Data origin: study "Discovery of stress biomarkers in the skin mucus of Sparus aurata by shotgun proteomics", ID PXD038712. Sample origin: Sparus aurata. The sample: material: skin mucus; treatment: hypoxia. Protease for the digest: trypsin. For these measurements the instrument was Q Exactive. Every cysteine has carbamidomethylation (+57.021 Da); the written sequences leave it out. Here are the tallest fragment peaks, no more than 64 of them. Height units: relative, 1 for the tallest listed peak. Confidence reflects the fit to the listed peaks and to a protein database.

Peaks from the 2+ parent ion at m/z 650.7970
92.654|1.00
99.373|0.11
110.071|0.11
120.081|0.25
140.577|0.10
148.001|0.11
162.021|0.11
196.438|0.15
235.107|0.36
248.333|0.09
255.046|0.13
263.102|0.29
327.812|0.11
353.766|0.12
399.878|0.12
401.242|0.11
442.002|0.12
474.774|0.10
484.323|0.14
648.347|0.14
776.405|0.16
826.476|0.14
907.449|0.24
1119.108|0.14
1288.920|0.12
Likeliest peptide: DFMMQQTMLR 90%
Modified residues: none
Error: +1.6 ppm
Explained intensity: 31%
Bonds covered: 4 of 9
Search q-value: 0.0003
Observed mass: 1299.579 Da
Annotated peaks:
120.081: F immonium
235.107: a2
263.102: b2
648.347: y5
776.405: y6
907.449: y7